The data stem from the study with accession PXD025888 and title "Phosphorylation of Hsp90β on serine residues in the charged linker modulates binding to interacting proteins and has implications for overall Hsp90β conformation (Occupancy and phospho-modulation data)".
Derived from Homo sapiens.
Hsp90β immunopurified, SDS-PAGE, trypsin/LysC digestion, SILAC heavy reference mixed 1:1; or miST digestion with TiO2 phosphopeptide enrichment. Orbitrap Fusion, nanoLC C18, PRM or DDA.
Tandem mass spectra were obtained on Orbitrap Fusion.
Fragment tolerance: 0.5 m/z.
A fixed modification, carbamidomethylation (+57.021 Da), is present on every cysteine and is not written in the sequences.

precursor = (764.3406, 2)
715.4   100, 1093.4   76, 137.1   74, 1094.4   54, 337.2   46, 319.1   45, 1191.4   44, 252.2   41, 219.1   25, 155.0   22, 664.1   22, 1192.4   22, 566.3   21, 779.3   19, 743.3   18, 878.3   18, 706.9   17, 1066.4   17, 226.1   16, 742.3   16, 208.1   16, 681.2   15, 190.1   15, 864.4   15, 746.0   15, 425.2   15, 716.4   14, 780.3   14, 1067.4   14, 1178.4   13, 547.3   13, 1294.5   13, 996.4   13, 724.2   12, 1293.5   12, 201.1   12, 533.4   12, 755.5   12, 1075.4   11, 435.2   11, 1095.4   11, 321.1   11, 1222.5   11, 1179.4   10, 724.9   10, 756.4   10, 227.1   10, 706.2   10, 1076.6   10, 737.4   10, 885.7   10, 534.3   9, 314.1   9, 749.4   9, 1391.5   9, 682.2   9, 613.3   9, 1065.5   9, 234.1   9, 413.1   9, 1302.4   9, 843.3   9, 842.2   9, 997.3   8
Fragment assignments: y1 = 155.0, y2 = 252.2, y5 = 664.1, y6 = 779.3, y7 = 878.3, y9 = 1094.4, y10 = 1191.4, y12 = 1391.5, b2 = 208.1, b3 = 337.2, b7 = 749.4, b8 = 864.4, y1-H2O = 137.1, y2-H2O = 234.1, y3-H3PO4 = 321.1, y4-H3PO4 = 435.2, y5-H3PO4 = 566.3, y6-H3PO4 = 681.2, y9-H3PO4 = 996.4, y10-H3PO4 = 1093.4, y11-H3PO4 = 1222.5, y12-H3PO4 = 1293.5, b2-H2O = 190.1, b3-H2O = 319.1, b11-H3PO4 = 1178.4, precursor-H3PO4++ = 715.4, precursor-H2O++ = 755.5, y9-H3PO4 M+1 = 997.3, y9 M+1 = 1095.4, b11-H3PO4 M+1 = 1179.4, y10 M+1 = 1192.4
Best hit: K(+8.01)AEPSEVDMNS(+79.97)PK(+8.01)
Estimated confidence: confident, 99%
Mods: a heavy SILAC label on K1, phosphorylation on S11 and a heavy SILAC label on K13
Theoretical neutral mass: 1526.6659 Da
Intensity explained: 67%
Protein: Nucleolar RNA helicase 2 (DDX21, Q9NR30)
Protein's organism: Homo sapiens
Measured neutral mass: 1526.667 Da
Order not shown by the fragments: S5-E6, M9-S11